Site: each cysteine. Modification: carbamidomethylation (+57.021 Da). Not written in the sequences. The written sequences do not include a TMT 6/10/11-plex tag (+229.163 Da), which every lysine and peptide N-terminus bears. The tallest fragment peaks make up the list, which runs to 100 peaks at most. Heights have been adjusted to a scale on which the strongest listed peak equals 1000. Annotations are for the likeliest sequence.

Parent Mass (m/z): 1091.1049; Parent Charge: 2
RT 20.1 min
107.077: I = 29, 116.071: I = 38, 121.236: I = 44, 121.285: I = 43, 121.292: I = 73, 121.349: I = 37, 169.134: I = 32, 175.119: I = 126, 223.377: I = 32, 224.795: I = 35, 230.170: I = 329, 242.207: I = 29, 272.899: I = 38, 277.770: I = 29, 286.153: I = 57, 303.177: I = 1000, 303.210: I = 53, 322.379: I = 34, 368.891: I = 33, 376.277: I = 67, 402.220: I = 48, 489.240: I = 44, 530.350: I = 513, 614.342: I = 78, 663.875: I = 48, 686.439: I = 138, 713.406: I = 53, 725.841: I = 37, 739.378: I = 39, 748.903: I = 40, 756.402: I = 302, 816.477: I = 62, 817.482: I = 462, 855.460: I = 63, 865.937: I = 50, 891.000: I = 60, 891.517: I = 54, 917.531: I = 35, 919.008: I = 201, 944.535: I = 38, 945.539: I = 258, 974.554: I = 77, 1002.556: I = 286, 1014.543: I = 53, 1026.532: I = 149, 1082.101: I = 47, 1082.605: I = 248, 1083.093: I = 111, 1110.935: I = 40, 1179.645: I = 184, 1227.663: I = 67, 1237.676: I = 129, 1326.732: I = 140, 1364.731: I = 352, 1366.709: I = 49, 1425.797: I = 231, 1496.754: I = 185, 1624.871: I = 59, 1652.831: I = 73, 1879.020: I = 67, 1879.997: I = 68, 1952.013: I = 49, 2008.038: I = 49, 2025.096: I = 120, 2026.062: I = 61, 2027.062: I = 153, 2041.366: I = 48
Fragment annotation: y1 = 175.119, whole tag = 230.170, y2-NH3 = 286.153, y2 = 303.177, y4 = 489.240, b8++ = 663.875, b9++ = 713.406, y7-NH3 = 739.378, y7 = 756.402, b3 = 817.482, y8 = 855.460, y15++ = 919.008, b5 = 1002.556, precursor-H2O++ = 1082.101, y10 = 1082.605, y11 = 1179.645, b7 = 1227.663, b8 = 1326.732, y13 = 1364.731, b9 = 1425.797, b14 = 1879.020
Matches:
1) DKDGQPQVVPVAADQR - 99%
Mods: only the fixed ones
Chemical formula: C88[13C]8H159N25[15N]2O30
Theoretical neutral mass: 2180.1955 Da
Protein match: Tenascin-X (TNXB, P22105)
Protein's organism: Homo sapiens

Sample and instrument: Sample source (organism): Homo sapiens. Conditions of this sample: run type: fraction series; material: synovial tissue; mixed groups: rheumatoid arthritis pools and osteoarthritis pools; extract: high pH reversed-phase peptide fraction. The peptides come from proteins digested with trypsin. Mass spectrometer Q Exactive, fragmentation HCD.